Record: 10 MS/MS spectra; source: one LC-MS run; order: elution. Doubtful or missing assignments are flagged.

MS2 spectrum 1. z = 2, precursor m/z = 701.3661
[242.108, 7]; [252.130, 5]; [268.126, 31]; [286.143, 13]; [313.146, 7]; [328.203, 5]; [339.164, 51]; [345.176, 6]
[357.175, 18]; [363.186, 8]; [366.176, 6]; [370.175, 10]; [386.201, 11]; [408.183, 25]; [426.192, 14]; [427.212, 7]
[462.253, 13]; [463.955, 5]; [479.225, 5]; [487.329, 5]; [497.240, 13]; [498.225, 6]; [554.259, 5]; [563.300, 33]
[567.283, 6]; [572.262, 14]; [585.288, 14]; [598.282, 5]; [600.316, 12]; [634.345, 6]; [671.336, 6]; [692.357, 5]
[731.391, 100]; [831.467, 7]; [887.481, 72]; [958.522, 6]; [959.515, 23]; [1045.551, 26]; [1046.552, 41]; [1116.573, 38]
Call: [Acetyl]-AATASAGVPATVSEK, confident
Mass error: +2.1 ppm
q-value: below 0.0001
Order not fixed by the main ion series: A1-T3, S13-K15
Peak identities: 363.186 -> y3, 462.253 -> y4, 563.300 -> y5, 634.345 -> y6, 731.391 -> y7, 887.481 -> y9, 958.522 -> y10, 1045.551 -> y11, 1116.573 -> y12, 286.143 -> b3, 357.175 -> b4, 572.262 -> b7, 671.336 -> b8, 345.176 -> y3-H2O, 600.316 -> y13-H2O(2+), 268.126 -> b3-H2O, 339.164 -> b4-H2O, 426.192 -> b5-H2O, 497.240 -> b6-H2O, 554.259 -> b7-H2O, 692.357 -> precursor-H2O(2+), 585.288 -> internal PATVSE

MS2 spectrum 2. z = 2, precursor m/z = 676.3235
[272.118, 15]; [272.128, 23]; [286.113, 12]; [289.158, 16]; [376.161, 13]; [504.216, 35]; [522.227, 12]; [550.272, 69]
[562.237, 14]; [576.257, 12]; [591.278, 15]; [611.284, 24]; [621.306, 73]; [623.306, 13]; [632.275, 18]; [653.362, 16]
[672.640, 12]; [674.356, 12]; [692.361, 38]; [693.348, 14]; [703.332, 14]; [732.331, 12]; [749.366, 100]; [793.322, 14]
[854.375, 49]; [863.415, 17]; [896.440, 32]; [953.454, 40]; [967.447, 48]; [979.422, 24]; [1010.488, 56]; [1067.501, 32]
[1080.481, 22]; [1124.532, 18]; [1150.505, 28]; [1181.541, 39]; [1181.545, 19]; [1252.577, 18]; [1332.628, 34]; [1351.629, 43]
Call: AAELLQDEYSGR, probable
Mass error: -6.7 ppm
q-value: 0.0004
Order not fixed by the main ion series: A1-E3, Q6-D7, E8-R12
Peak identities: 611.284 -> y5, 854.375 -> y7, 967.447 -> y8, 272.128 -> b3

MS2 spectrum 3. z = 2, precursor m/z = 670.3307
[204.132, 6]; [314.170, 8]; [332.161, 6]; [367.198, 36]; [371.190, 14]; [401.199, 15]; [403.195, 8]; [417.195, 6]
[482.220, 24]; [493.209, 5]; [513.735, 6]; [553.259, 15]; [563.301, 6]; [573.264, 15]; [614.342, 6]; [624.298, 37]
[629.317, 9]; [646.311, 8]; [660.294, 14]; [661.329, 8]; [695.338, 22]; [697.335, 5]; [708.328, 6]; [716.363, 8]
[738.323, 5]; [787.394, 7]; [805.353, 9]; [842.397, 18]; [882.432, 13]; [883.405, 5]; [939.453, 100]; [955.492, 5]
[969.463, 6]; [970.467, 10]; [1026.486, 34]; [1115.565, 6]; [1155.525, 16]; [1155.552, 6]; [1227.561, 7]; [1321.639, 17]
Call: ALESGHFPQPEK, probable
Mass error: -7.4 ppm
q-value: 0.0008
Order not fixed by the main ion series: A1-L2, H6-K12
Peak identities: 882.432 -> y7, 939.453 -> y8, 1026.486 -> y9, 1155.552 -> y10, 314.170 -> b3, 401.199 -> b4, 661.329 -> precursor-H2O(2+)

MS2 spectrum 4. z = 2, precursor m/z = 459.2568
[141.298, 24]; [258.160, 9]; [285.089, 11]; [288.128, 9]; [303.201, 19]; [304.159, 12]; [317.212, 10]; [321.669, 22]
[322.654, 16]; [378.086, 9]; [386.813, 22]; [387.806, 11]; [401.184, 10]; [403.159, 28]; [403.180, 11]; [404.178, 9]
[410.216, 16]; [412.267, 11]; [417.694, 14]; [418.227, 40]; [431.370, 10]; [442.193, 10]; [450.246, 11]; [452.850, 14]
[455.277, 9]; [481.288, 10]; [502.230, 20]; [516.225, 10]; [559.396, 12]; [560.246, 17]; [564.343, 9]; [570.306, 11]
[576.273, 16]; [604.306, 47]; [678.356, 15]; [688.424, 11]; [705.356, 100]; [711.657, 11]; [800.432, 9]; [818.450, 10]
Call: VLTWDVGK, confident
Mass error: -3.0 ppm
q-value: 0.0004
Order not fixed by the main ion series: V1-L2, V6-K8
Peak identities: 303.201 -> y3, 418.227 -> y4, 604.306 -> y5, 705.356 -> y6, 800.432 -> y7-H2O, 450.246 -> precursor-H2O(2+), 403.159 -> internal TWD, 502.230 -> internal TWDV

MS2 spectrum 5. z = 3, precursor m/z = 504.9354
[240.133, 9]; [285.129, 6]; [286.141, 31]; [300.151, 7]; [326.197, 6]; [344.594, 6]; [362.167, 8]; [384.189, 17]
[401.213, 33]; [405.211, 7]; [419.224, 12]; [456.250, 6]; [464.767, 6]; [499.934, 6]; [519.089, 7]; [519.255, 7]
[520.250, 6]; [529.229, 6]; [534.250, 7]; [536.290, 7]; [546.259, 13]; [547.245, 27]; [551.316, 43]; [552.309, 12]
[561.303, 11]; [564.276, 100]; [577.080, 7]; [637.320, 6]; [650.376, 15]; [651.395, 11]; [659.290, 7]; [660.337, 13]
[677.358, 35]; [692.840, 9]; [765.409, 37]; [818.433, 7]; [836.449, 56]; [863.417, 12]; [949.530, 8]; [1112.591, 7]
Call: KGTNYLADVFEKK, confident
Mass error: -9.3 ppm
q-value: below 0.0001
Order not fixed by the main ion series: K1-N4, F10-K13
Peak identities: 551.316 -> y4, 650.376 -> y5, 765.409 -> y6, 836.449 -> y7, 949.530 -> y8, 1112.591 -> y9, 401.213 -> b4, 564.276 -> b5, 677.358 -> b6, 863.417 -> b8, 818.433 -> y7-H2O, 384.189 -> b4-NH3, 546.259 -> b5-H2O, 547.245 -> b5-NH3, 660.337 -> b6-NH3, 286.141 -> internal ADV, 362.167 -> internal DVF, 405.211 -> internal FEK

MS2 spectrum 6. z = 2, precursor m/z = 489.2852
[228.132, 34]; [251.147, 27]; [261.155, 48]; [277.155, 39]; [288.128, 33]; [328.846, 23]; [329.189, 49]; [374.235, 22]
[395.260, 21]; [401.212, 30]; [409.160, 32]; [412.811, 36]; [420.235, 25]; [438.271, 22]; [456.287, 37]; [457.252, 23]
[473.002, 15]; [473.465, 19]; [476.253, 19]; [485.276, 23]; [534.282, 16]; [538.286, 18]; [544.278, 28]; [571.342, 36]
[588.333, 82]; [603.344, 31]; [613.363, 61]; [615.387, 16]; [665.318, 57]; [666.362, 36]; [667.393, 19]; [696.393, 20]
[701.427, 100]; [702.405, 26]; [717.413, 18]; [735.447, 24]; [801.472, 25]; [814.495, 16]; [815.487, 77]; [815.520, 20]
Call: YLLDVLNK, confident
Mass error: -3.6 ppm
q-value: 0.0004
Order not fixed by the main ion series: D4-V5, N7-K8
Peak identities: 261.155 -> y2, 374.235 -> y3, 588.333 -> y5, 701.427 -> y6, 814.495 -> y7, 277.155 -> b2, 717.413 -> b6, 456.287 -> y4-NH3

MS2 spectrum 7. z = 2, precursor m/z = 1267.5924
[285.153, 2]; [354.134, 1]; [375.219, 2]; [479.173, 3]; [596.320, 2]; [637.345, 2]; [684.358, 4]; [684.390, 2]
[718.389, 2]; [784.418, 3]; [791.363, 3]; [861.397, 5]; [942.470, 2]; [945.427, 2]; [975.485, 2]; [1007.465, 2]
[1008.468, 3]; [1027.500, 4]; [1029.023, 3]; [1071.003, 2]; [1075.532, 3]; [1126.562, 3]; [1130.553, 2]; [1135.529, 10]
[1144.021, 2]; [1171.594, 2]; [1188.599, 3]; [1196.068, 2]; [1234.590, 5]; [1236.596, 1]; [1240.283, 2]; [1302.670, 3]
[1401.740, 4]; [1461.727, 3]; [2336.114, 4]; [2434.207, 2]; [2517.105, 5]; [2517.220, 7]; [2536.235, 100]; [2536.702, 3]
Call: FTDDPTLAIC[Carbamidomethyl]NDSGGSVFELTFK, possible
Peak identities: 637.345 -> y5, 784.418 -> y6, 1171.594 -> y11, 479.173 -> b4, 861.397 -> b8

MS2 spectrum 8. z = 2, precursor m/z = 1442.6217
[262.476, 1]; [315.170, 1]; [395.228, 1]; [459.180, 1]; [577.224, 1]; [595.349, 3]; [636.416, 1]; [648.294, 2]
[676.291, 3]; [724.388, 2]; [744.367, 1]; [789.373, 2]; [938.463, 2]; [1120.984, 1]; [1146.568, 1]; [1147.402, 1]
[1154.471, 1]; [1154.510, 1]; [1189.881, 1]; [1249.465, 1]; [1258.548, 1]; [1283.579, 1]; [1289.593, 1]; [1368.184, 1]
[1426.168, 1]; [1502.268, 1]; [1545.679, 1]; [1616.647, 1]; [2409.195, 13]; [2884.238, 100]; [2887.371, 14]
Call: FAENDVIGC[Carbamidomethyl]FADFEC[Carbamidomethyl]GNDVELSFTK, probable
Mass error: -2.7 ppm
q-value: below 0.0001
Order not fixed by the main ion series: F1-D5, G8-D12, F13-V19, L21-S22, F23-K25
Peak identities: 395.228 -> y3, 595.349 -> y5, 724.388 -> y6, 1545.679 -> y13, 1154.510 -> y20(2+), 577.224 -> b5, 676.291 -> b6, 789.373 -> b7, 648.294 -> a6, 2884.238 -> precursor

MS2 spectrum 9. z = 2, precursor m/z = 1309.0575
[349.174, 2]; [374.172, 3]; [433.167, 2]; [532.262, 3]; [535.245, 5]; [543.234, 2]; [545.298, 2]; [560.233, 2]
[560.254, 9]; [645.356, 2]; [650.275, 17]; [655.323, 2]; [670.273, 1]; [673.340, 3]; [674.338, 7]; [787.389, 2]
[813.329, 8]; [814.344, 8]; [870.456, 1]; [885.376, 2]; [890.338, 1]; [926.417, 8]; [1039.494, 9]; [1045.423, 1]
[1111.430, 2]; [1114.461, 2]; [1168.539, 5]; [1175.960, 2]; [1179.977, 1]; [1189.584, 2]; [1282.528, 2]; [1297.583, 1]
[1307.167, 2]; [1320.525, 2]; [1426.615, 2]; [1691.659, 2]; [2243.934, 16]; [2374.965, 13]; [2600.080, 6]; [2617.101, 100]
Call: EIMWINDC[Carbamidomethyl]EEEELLYDWSDK, confident
Mass error: -1.2 ppm
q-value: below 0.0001
Order not fixed by the main ion series: E1-I2, D7-E9, S18-K20
Peak identities: 349.174 -> y3, 535.245 -> y4, 650.275 -> y5, 813.329 -> y6, 926.417 -> y7, 1039.494 -> y8, 1168.539 -> y9, 1297.583 -> y10, 1426.615 -> y11, 2243.934 -> y17, 2374.965 -> y18, 374.172 -> b3, 560.254 -> b4, 673.340 -> b5, 787.389 -> b6, 1320.525 -> b10, 1691.659 -> b13, 655.323 -> b5-H2O, 885.376 -> b7-NH3, 1045.423 -> b8-NH3, 2617.101 -> precursor

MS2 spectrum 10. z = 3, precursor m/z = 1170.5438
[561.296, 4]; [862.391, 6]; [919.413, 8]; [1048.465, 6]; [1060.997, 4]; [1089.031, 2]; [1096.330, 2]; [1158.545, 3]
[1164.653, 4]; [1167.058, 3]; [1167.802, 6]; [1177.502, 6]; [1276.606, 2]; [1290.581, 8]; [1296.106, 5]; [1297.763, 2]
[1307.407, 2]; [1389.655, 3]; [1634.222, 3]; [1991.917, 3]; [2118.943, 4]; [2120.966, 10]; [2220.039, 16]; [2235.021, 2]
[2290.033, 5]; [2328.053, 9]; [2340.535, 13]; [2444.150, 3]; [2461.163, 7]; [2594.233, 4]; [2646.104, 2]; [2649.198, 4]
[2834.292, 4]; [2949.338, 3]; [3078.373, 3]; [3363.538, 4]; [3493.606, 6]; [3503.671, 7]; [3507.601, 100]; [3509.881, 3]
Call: YQAGREDELTITEGEWLEVIEEGDADEWVK, probable
Mass error: -1.8 ppm
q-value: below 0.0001
Order not fixed by the main ion series: Y1-I11, T12-L17, D24-A25, W28-V29
Peak identities: 561.296 -> y4, 862.391 -> y7, 919.413 -> y8, 1048.465 -> y9, 1177.502 -> y10, 1290.581 -> y11, 1389.655 -> y12, 1276.606 -> b11, 1991.917 -> b17, 2120.966 -> b18, 1060.997 -> b18(2+), 2220.039 -> b19, 1167.058 -> b20(2+), 1296.106 -> b22(2+), 2834.292 -> b25, 2949.338 -> b26, 3078.373 -> b27, 3363.538 -> b29, 1158.545 -> b20-NH3(2+), 2444.150 -> b21-H2O

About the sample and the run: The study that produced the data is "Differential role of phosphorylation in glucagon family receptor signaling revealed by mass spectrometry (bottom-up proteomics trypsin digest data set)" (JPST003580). Taxonomy: Homo sapiens. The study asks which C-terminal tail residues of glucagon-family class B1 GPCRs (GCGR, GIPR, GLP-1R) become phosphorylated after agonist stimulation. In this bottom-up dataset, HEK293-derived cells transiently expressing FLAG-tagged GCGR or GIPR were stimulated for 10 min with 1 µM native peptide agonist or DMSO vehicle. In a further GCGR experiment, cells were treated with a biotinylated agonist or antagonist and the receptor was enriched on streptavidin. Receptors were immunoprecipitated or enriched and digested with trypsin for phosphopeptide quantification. Sample details: strain: FreeStyle 293-F; material: cells; treatment: glucagon (1-29); dose: 1 µM; time: 10 min. Proteins were digested with trypsin.